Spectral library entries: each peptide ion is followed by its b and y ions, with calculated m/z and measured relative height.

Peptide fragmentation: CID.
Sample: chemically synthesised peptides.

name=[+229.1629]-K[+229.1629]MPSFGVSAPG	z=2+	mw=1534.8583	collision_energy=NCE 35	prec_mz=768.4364
m/z|Intensität|Zuordnung
525.315|0.030|b5(2+)
553.825|0.070|b6(2+)
587.428|0.020|b1
603.359|0.170|b7(2+)
646.875|0.590|b8(2+)
682.394|1.000|b9(2+)
718.469|0.040|b2
730.920|0.030|b10(2+)
902.553|0.010|b4
1049.622|0.010|b5
1106.643|0.010|b6
1205.712|0.030|b7
1292.744|0.020|b8
1363.781|0.070|b9
END

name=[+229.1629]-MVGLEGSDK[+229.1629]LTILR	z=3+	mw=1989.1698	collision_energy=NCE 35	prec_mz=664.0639
m/z|Intensität|Zuordnung
288.203|0.044|y2
361.211|0.265|b1
401.287|0.044|y3
460.279|0.177|b2
486.842|1.000|y6(2+)
502.335|0.074|y4
517.301|0.191|b3
544.355|0.059|y7(2+)
587.871|0.059|y8(2+)
615.419|0.088|y5
616.382|0.912|y9(2+)
630.385|0.221|b4
680.904|0.059|y10(2+)
688.386|0.265|b9(2+)
737.446|0.088|y11(2+)
744.928|0.191|b10(2+)
759.427|0.427|b5
765.956|0.500|y12(2+)
795.452|0.500|b11(2+)
815.490|0.706|y13(2+)
816.449|0.250|b6
851.994|0.456|b12(2+)
903.481|0.044|b7
908.536|0.529|b13(2+)
972.677|0.074|y6
1018.508|0.500|b8
1231.757|0.044|y9
1375.766|0.015|b9
1473.884|0.029|y11
END

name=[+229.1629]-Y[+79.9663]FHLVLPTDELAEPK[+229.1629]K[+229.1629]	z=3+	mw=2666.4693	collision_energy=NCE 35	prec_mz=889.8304
m/z|Intensität|Zuordnung
376.276|0.350|y1
379.167|0.110|b3(2+)
415.797|0.500|y3(2+)
435.709|0.110|b4(2+)
473.200|0.180|b1
480.318|0.150|y4(2+)
485.243|0.140|b5(2+)
515.837|0.270|y5(2+)
541.786|0.160|b6(2+)
572.379|0.170|y6(2+)
590.312|0.030|b7(2+)
620.268|0.100|b2
636.900|0.550|y7(2+)
640.836|0.050|b8(2+)
694.414|0.130|y8(2+)
698.349|0.120|b9(2+)
733.534|0.070|y2
744.937|0.080|y9(2+)
757.327|0.280|b3
762.870|0.200|b10(2+)
793.464|1.000|y10(2+)
819.413|0.220|b11(2+)
830.586|0.850|y3
850.006|1.000|y11(2+)
854.931|0.210|b12(2+)
870.411|0.290|b4
899.540|0.120|y12(2+)
919.452|0.150|b13(2+)
956.082|0.190|y13(2+)
959.629|0.200|y4
967.979|0.050|b14(2+)
969.480|0.520|b5
1024.611|0.060|y14(2+)
1030.666|0.280|y5
1082.564|0.770|b6
1098.146|0.130|y15(2+)
1143.750|0.080|y6
1146.608|0.110|b15(2+)
1179.616|0.030|b7
1272.793|0.100|y7
1387.820|0.030|y8
1395.691|0.180|b9
1488.867|0.050|y9
1524.734|0.030|b10
1585.920|0.160|y10
1708.855|0.030|b12
1798.073|0.010|y12
1837.897|0.080|b13
END

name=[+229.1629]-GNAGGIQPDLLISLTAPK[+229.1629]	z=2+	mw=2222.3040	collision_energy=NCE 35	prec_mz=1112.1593
m/z|Intensität|Zuordnung
376.276|0.270|y1
401.235|0.060|b2
472.272|0.190|b3
473.328|1.000|y2
529.293|0.040|b4
544.366|0.170|y3
586.315|0.210|b5
592.894|0.010|y9(2+)
645.413|0.220|y4
699.399|0.370|b6
758.497|0.150|y5
827.457|0.990|b7
845.529|0.540|y6
848.016|0.010|y14(2+)
912.046|0.010|y16(2+)
924.510|0.040|b8
958.613|0.160|y7
969.067|0.080|y17(2+)
1039.537|0.610|b9
1071.698|0.180|y8
1152.621|0.140|b10
1184.782|0.440|y9
1265.705|0.350|b11
1299.808|0.020|y10
1378.789|0.550|b12
1396.861|0.610|y11
1465.821|0.140|b13
1524.920|0.190|y12
1578.905|0.120|b14
1638.004|0.040|y13
1679.953|0.230|b15
1695.025|0.090|y14
1750.990|0.420|b16
1752.047|0.260|y15
1823.084|0.010|y16
1848.043|0.100|b17
END

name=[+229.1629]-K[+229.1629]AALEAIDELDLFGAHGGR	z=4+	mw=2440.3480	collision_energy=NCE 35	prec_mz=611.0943
m/z|Intensität|Zuordnung
213.614|0.020|y4(2+)
277.643|0.020|y6(2+)
289.162|0.040|y3
351.178|0.050|y7(2+)
365.255|0.020|b3(2+)
407.720|0.080|y8(2+)
421.797|0.010|b4(2+)
426.221|0.080|y4
465.233|0.030|y9(2+)
486.318|0.040|b5(2+)
497.258|0.060|y5
521.775|0.180|y10(2+)
554.279|0.300|y6
578.379|0.220|b7(2+)
586.296|0.030|y11(2+)
587.428|0.020|b1
595.304|0.010|y17(3+)
635.892|0.260|b8(2+)
643.810|0.010|y12(2+)
700.352|0.470|y13(2+)
701.348|0.340|y7
718.405|0.060|b16(3+)
737.412|0.020|b17(3+)
756.956|0.040|b10(2+)
814.432|1.000|y8
856.934|0.020|y16(2+)
871.011|0.200|b12(2+)
929.459|0.050|y9
END

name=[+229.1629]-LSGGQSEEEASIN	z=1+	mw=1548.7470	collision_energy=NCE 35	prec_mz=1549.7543
m/z|Intensität|Zuordnung
487.308|0.020|b3
544.329|0.040|b4
672.388|0.180|b5
759.420|0.110|b6
888.462|0.390|b7
1017.505|0.510|b8
1146.548|1.000|b9
1217.585|0.920|b10
1304.617|0.680|b11
1417.701|0.370|b12
END

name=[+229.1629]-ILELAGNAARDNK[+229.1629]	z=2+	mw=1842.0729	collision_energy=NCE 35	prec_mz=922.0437
m/z|Intensität|Zuordnung
343.254|0.240|b1
376.276|0.190|y1
456.338|0.240|b2
490.319|0.780|y2
537.796|0.030|y8(2+)
573.315|0.050|y9(2+)
585.381|0.700|b3
605.346|0.150|y3
619.875|0.020|b10(2+)
629.857|0.330|y10(2+)
677.388|0.320|b11(2+)
694.378|0.050|y11(2+)
698.465|0.460|b4
734.409|0.160|b12(2+)
750.920|0.180|y12(2+)
761.447|0.110|y4
769.502|0.370|b5
826.524|0.190|b6
832.484|0.150|y5
903.521|0.450|y6
940.567|0.150|b7
1011.604|0.150|b8
1017.564|0.120|y7
1074.585|0.520|y8
1082.641|0.100|b9
1145.622|0.520|y9
1238.742|0.130|b10
1258.707|0.430|y10
1353.769|1.000|b11
1387.749|0.240|y11
1467.812|0.100|b12
1500.833|0.420|y12
END

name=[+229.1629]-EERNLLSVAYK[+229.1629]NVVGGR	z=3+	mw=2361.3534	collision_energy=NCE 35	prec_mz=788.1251
m/z|Intensität|Zuordnung
232.140|0.018|y2
289.162|0.073|y3
301.174|0.036|y6(2+)
322.682|0.036|b3(2+)
359.213|0.164|b1
379.703|0.055|b4(2+)
388.230|0.073|y4
436.245|0.036|b5(2+)
479.803|0.018|y7(2+)
487.299|0.073|y5
488.255|0.182|b2
492.787|0.055|b6(2+)
536.303|0.164|b7(2+)
561.335|0.164|y8(2+)
585.838|0.164|b8(2+)
596.854|0.236|y9(2+)
601.342|0.200|y6
621.356|0.273|b9(2+)
644.357|0.127|b3
646.388|0.164|y10(2+)
689.904|0.218|y11(2+)
702.888|0.127|b10(2+)
746.446|0.200|y12(2+)
758.399|0.127|b4
802.988|0.182|y13(2+)
860.009|0.236|y14(2+)
871.484|0.073|b5
881.517|0.146|b11(2+)
938.060|0.345|y15(2+)
938.538|0.655|b12(2+)
958.600|0.146|y7
984.568|0.073|b6
988.073|0.273|b13(2+)
1002.581|0.400|y16(2+)
1037.607|0.345|b14(2+)
1066.117|0.146|b15(2+)
1071.600|0.073|b7
1094.628|1.000|b16(2+)
1121.663|0.146|y8
1170.668|0.055|b8
1192.700|0.146|y9
1241.705|0.055|b9
1291.768|0.036|y10
1378.800|0.055|y11
1404.768|0.036|b10
1491.885|0.036|y12
1604.969|0.036|y13
END

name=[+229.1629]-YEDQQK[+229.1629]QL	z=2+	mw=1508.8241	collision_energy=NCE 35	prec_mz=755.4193
m/z|Intensität|Zuordnung
393.234|0.090|b1
522.276|0.150|b2
617.418|0.130|y3
625.843|0.400|b6(2+)
637.303|1.000|b3
689.872|0.780|b7(2+)
745.477|0.070|y4
765.362|0.050|b4
873.536|0.710|y5
893.420|0.090|b5
988.562|0.190|y6
1117.605|0.130|y7
1250.678|0.010|b6
END

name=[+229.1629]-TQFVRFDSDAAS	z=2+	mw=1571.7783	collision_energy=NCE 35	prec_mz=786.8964
m/z|Intensität|Zuordnung
331.218|0.010|b1
459.276|0.030|b2
504.795|0.010|b6(2+)
562.309|0.330|b7(2+)
605.825|0.020|b8(2+)
606.345|0.060|b3
663.338|1.000|b9(2+)
698.857|0.200|b10(2+)
705.413|0.080|b4
712.278|0.020|y7
734.375|0.370|b11(2+)
861.514|0.010|b5
868.380|0.020|y8
967.448|0.020|y9
1114.516|0.020|y10
1123.610|0.010|b7
1242.575|0.020|y11
1325.669|0.010|b9
END

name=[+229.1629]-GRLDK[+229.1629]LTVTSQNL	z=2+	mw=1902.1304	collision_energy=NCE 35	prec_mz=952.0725
m/z|Intensität|Zuordnung
443.293|0.040|b2
556.377|0.020|b3
562.283|0.010|y5
571.377|0.030|b6(2+)
621.900|0.050|b7(2+)
671.404|0.640|b4
674.388|0.010|y10(2+)
721.958|0.050|b9(2+)
730.930|0.010|y11(2+)
762.399|0.010|y7
765.474|0.080|b10(2+)
808.980|0.050|y12(2+)
829.504|0.230|b11(2+)
875.483|0.020|y8
886.525|1.000|b12(2+)
1028.662|0.040|b5
1141.746|0.040|b6
1232.741|0.390|y9
1242.793|0.020|b7
1341.862|0.040|b8
1347.768|0.020|y10
1442.910|0.010|b9
1529.942|0.010|b10
END

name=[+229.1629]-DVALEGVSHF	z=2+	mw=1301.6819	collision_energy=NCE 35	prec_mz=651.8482
m/z|Intensität|Zuordnung
273.637|0.010|y5(2+)
303.145|0.290|y2
345.197|0.090|b1
390.177|0.310|y3
430.219|0.020|y8(2+)
444.266|0.070|b2
489.246|0.030|y4
515.303|0.130|b3
546.267|0.320|y5
569.309|0.790|b9(2+)
628.387|0.330|b4
675.310|0.050|y6
757.429|0.490|b5
788.394|0.030|y7
814.451|0.420|b6
859.431|0.050|y8
913.519|0.930|b7
958.499|0.060|y9
1000.551|1.000|b8
END

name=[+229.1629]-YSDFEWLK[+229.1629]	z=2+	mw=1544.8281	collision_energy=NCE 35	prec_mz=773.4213
m/z|Intensität|Zuordnung
376.276|0.280|y1
393.234|0.120|b1
480.266|0.060|b2
489.360|0.180|y2
577.308|0.030|y7(2+)
595.292|1.000|b3
675.439|0.420|y3
742.361|0.100|b4
804.482|0.100|y4
871.404|0.350|b5
951.550|0.790|y5
1057.483|0.190|b6
1066.577|0.070|y6
1153.609|0.270|y7
1170.567|0.200|b7
END

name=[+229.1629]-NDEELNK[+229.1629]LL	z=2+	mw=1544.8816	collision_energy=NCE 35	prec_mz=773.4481
m/z|Intensität|Zuordnung
344.213|0.121|b1
358.747|0.017|y4(2+)
459.240|0.466|b2
588.283|0.190|b3
602.444|0.103|y3
651.359|1.000|b7(2+)
707.901|0.862|b8(2+)
716.487|0.483|y4
717.325|0.414|b4
829.571|0.207|y5
830.409|0.190|b5
944.452|0.103|b6
958.613|0.172|y6
1087.656|0.431|y7
1202.683|0.103|y8
END